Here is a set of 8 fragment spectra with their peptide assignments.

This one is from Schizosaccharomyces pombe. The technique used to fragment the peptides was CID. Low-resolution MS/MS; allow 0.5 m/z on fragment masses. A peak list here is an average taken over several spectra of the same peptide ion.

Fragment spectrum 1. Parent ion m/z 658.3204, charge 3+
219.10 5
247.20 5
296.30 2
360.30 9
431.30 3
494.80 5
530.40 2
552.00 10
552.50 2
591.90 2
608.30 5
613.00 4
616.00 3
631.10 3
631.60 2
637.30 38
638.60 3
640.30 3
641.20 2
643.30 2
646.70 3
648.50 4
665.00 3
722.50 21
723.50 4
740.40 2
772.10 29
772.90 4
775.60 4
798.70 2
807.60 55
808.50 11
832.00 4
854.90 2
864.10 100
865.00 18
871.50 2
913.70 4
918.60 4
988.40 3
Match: M(ox)VLAVDLLNPSHESEM(ox)R (confidence 0.99)
Share of listed intensity explained: 67%
Protein: Small ribosomal subunit protein eS27 (rps27, O74330)
Residues: 1-17
Organism: Schizosaccharomyces pombe
Order not fixed by the main ion series: P10-R17
Ion assignments:
| m/z | ion |
|---|---|
| 988.40 | y8 |
| 494.80 | y8++ |
| 552.00 | y9++ |
| 608.30 | y10++ |
| 665.00 | y11++ |
| 722.50 | y12++ |
| 772.10 | y13++ |
| 807.60 | y14++ |
| 864.10 | y15++ |
| 913.70 | y16++ |
| 247.20 | b2 |
| 360.30 | b3 |
| 431.30 | b4 |
| 530.40 | b5 |
| 871.50 | b8 |
| 740.40 | b7-H2O |
| 219.10 | a2 |

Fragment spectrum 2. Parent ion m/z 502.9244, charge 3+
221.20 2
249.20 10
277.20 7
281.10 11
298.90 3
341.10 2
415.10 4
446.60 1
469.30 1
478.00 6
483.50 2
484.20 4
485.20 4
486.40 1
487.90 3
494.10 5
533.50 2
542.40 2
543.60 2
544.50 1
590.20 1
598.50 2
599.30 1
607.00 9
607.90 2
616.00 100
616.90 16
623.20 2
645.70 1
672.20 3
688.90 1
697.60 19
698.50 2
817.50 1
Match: LYFEHSDAGNLLK (confidence 0.99)
Share of listed intensity explained: 65%
Protein: Enolase-phosphatase E1 (utr4, Q9P6Q2)
Residues: 124-136
Organism: Schizosaccharomyces pombe
Order not fixed by the main ion series: H5-K13
Ion assignments:
| m/z | ion |
|---|---|
| 478.00 | y9++ |
| 542.40 | y10++ |
| 616.00 | y11++ |
| 697.60 | y12++ |
| 277.20 | b2 |
| 607.00 | y11-H2O++ |
| 249.20 | a2 |

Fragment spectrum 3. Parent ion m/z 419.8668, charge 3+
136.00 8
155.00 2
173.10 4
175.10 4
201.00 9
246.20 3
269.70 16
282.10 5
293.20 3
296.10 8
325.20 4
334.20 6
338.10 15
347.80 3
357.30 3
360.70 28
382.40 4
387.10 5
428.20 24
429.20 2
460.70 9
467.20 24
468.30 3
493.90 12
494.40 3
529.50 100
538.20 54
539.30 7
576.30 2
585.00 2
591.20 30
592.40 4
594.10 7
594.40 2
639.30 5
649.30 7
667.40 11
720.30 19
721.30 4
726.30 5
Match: RAEAYEAEYR (confidence 0.99)
Share of listed intensity explained: 61%
Protein: Large ribosomal subunit protein uL30B (rpl702, P25457)
Residues: 54-63
Organism: Schizosaccharomyces pombe
Order not fixed by the main ion series: R1-E3
Ion assignments:
| m/z | ion |
|---|---|
| 175.10 | y1 |
| 338.10 | y2 |
| 467.20 | y3 |
| 538.20 | y4 |
| 269.70 | y4++ |
| 667.40 | y5 |
| 334.20 | y5++ |
| 357.30 | b3 |
| 428.20 | b4 |
| 591.20 | b5 |
| 296.10 | b5++ |
| 720.30 | b6 |
| 360.70 | b6++ |
| 460.70 | b8++ |
| 649.30 | y5-H2O |
| 136.00 | Imm-Y |
| 429.20 | b4 isotope |
| 468.30 | y3 isotope |
| 539.30 | y4 isotope |
| 721.30 | b6 isotope |

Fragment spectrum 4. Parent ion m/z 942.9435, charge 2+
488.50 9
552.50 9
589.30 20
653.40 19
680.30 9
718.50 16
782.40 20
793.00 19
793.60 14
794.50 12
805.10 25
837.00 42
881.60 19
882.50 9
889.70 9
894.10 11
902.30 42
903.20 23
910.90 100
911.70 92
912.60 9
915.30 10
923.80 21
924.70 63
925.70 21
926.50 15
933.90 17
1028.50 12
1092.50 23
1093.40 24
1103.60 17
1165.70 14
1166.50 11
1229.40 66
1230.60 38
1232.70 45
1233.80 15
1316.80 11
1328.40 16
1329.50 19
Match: LVTNEVHFYETGNM(ox)SK (confidence 0.90)
Share of listed intensity explained: 36%
Protein: Eukaryotic translation initiation factor 2A (SPBC4B4.04, O74965)
Residues: 142-157
Organism: Schizosaccharomyces pombe
Order not fixed by the main ion series: L1-V2, T3-E5, F8-Y9, T11-K16
Ion assignments:
| m/z | ion |
|---|---|
| 653.40 | y6 |
| 782.40 | y7 |
| 1092.50 | y9 |
| 1229.40 | y10 |
| 1328.40 | y11 |
| 837.00 | y14++ |
| 793.60 | b7 |
| 1103.60 | b9 |
| 1232.70 | b10 |
| 1316.80 | b11-NH3 |
| 552.50 | y5 or b9++ |
| 933.90 | precursor-H2O++ |
| 1230.60 | y10 isotope |
| 1233.80 | b10 isotope |

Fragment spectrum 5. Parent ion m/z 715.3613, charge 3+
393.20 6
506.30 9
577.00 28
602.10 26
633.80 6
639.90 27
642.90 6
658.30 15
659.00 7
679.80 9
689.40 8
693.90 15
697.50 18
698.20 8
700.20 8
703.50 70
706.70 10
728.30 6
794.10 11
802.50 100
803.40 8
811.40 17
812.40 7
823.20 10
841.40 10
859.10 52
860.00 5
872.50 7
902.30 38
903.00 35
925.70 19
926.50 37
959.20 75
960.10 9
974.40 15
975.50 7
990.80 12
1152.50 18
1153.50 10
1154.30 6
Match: QVLSLC(cam)QYPTLLDHAEEK (confidence 0.90)
Share of listed intensity explained: 55%
Protein: Putative alanine aminotransferase (alt1, Q10334)
Residues: 77-94
Organism: Schizosaccharomyces pombe
Order not fixed by the main ion series: Q1-V2, C6-Q7, P9-L11, D13-K18
Ion assignments:
| m/z | ion |
|---|---|
| 728.30 | y6 |
| 841.40 | y7 |
| 1152.50 | y10 |
| 577.00 | y10++ |
| 658.30 | y11++ |
| 802.50 | y13++ |
| 859.10 | y14++ |
| 902.30 | y15++ |
| 602.10 | y15+++ |
| 959.20 | y16++ |
| 639.90 | y16+++ |
| 811.40 | b7-H2O |
| 974.40 | b8-H2O |
| 1153.50 | y10 isotope |

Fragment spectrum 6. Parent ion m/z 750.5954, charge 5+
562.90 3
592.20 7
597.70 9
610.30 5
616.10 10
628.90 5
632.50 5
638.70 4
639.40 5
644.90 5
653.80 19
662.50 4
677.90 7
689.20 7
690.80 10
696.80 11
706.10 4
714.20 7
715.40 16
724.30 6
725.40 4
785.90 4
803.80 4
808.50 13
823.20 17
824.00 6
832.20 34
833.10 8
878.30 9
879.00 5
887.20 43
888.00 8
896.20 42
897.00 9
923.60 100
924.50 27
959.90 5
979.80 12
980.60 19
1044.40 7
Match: ILDHYRPDIAC(cam)FNDDIQGTGAVALAAIIGALHVTK (confidence 0.90)
Share of listed intensity explained: 51%
Protein: NAD-dependent malic enzyme (mae2, P40375)
Residues: 258-292
Organism: Schizosaccharomyces pombe
Order not fixed by the main ion series: I1-N13, G18-K35
Ion assignments:
| m/z | ion |
|---|---|
| 832.20 | y18++ |
| 896.20 | y19++ |
| 808.50 | b13++ |
| 923.60 | b15++ |
| 823.20 | y18-H2O++ |
| 887.20 | y19-H2O++ |
| 715.40 | b18+++ or y15-H2O++ |

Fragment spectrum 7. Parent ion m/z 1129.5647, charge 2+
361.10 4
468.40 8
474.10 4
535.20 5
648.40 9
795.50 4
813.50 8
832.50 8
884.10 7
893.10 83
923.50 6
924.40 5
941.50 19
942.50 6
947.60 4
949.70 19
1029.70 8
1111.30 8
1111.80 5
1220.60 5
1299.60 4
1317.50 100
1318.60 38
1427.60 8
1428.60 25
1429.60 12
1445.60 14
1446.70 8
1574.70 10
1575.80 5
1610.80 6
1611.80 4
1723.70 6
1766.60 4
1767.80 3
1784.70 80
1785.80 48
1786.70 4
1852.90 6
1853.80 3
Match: SLC(cam)IPLEQPSGEDAIIEGTTK (confidence 0.99)
Share of listed intensity explained: 94%
Protein: Putative proline--tRNA ligase C19C7.06 (prs1, O60155)
Residues: 678-698
Organism: Schizosaccharomyces pombe
Order not fixed by the main ion series: S1-L2, P5-L6, S10-E12, A14-I15, G18-K21
Ion assignments:
| m/z | ion |
|---|---|
| 535.20 | y5 |
| 648.40 | y6 |
| 832.50 | y8 |
| 947.60 | y9 |
| 1220.60 | y12 |
| 1317.50 | y13 |
| 1445.60 | y14 |
| 1574.70 | y15 |
| 1784.70 | y17 |
| 893.10 | y17++ |
| 949.70 | y18++ |
| 1029.70 | y19++ |
| 361.10 | b3 |
| 474.10 | b4 |
| 813.50 | b7 |
| 941.50 | b8 |
| 1610.80 | b15 |
| 1723.70 | b16 |
| 1852.90 | b17 |
| 1299.60 | y13-H2O |
| 1427.60 | y14-H2O |
| 1428.60 | y14-NH3 |
| 884.10 | y17-H2O++ |
| 795.50 | b7-H2O |
| 923.50 | b8-H2O |
| 942.50 | b8 isotope |
| 1318.60 | y13 isotope |
| 1429.60 | y14-NH3 isotope |
| 1446.70 | y14 isotope |
| 1575.80 | y15 isotope |
| 1611.80 | b15 isotope |
| 1785.80 | y17 isotope |
| 1853.80 | b17 isotope |

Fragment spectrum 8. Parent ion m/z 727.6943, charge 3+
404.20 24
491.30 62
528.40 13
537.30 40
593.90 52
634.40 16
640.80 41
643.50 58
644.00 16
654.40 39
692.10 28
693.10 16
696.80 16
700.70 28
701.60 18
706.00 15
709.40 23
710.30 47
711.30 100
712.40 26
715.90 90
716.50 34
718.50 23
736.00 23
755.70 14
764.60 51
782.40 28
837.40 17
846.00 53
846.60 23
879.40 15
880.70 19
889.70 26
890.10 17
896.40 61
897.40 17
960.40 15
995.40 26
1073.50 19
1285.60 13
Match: QNLANTFVNALVNAGYSNDR (confidence 0.90)
Share of listed intensity explained: 65%
Protein: 26S proteasome regulatory subunit rpn1 (rpn1, P87048)
Residues: 367-386
Organism: Schizosaccharomyces pombe
Order not fixed by the main ion series: Q1-F7, V8-A10, N18-R20
Ion assignments:
| m/z | ion |
|---|---|
| 404.20 | y3 |
| 491.30 | y4 |
| 654.40 | y5 |
| 711.30 | y6 |
| 782.40 | y7 |
| 896.40 | y8 |
| 995.40 | y9 |
| 696.80 | y13++ |
| 1073.50 | b10 |
| 537.30 | b10++ |
| 593.90 | b11++ |
| 1285.60 | b12 |
| 643.50 | b12++ |
| 700.70 | b13++ |
| 736.00 | b14++ |
| 764.60 | b15++ |
| 846.00 | b16++ |
| 889.70 | b17++ |
| 879.40 | y8-NH3 |
| 528.40 | b10-H2O++ |
| 634.40 | b12-H2O++ |
| 880.70 | b17-H2O++ |
| 712.40 | y6 isotope |
| 897.40 | y8 isotope |